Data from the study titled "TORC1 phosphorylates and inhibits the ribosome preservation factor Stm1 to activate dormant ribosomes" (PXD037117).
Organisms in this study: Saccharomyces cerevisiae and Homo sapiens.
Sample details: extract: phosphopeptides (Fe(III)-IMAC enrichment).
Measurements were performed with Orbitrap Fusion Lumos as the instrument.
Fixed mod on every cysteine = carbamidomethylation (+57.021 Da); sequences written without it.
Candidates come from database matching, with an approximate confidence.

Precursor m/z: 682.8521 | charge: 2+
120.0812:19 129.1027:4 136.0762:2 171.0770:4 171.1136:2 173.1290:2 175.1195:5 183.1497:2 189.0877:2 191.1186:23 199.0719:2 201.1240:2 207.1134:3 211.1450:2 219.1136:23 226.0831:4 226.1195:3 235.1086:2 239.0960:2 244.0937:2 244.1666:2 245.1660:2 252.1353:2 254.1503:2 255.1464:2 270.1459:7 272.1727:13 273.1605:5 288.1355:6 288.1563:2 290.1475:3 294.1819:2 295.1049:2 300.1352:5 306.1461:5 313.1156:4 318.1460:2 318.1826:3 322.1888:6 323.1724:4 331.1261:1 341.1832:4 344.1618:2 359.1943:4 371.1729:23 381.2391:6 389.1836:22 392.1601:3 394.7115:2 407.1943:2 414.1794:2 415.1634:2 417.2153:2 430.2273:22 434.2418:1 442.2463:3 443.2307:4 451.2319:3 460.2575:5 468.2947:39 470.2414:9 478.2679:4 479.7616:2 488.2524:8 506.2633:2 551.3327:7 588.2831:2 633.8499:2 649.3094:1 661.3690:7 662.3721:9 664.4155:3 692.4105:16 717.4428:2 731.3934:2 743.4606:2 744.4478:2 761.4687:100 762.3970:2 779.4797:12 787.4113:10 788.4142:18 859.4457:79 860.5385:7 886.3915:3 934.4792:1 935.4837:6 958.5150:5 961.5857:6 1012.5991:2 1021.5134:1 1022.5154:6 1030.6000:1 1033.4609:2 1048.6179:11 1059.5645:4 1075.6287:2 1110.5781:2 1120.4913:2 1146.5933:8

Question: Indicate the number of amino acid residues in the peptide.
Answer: It has 12 residues.

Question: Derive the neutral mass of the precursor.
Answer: Taking the proton mass 1.00728 off the m/z and then multiplying by 2 gives 1363.690 Da.

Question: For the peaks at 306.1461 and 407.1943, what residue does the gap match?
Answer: The spacing of 101.0482 matches threonine (T), whose residue mass is 101.0477.

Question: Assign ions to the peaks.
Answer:
* 175.12 = y1 +R
* 272.17 = y2 +P
* 468.29 = y4 +PV
* 649.31 = y5 +T(+79.97)
* 762.40 = y6 +L
* 859.45 = y7 +P
* 430.23 = y7²⁺
* 958.52 = y8 +V
* 479.76 = y8²⁺
* 1059.56 = y9 +T
* 1146.59 = y10 +S
* 219.11 = b2 +AF
* 306.15 = b3 +S
* 407.19 = b4 +T
* 506.26 = b5 +V
* 255.15 = y2-NH3
* 551.33 = y5-H3PO4
* 664.42 = y6-H3PO4
* 761.47 = y7-H3PO4
* 381.24 = y7-H3PO4²⁺
* 860.54 = y8-H3PO4
* 961.59 = y9-H3PO4
* 1048.62 = y10-H3PO4
* 288.14 = b3-H2O
* 389.18 = b4-H2O
* 488.25 = b5-H2O
* 191.12 = a2
* 478.27 = a5
* 171.08 = int ST-H2O
* 173.13 = int TV-CO
* 183.15 = int PL-CO
* 189.09 = int ST
* 201.12 = int TV
* 207.11 = int FS-CO
* 211.15 = int PL
* 235.11 = int FS
* 270.15 = int STV-H2O
* 288.16 = int STV
* 294.18 = int PVP
* 295.10 = int LT(+79.97)
* 392.16 = int PLT(+79.97)
* 588.28 = int PLT(+79.97)PV
* 120.08 = Imm-F

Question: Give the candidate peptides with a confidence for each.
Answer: {"AFSTVPLT(+79.97)PVPR": "99%"}

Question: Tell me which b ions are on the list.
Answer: b2, b3, b4 and b5.

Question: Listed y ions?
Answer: y1, y2, y4, y5, y6, y7, y8, y9 and y10.

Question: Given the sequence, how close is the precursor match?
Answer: Against the calculated m/z of 682.8523, the error is -0.3 ppm.

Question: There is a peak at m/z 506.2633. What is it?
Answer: m/z 506.2633 is identified as b5, representing the first 5 residues (AFSTV), charge 1+.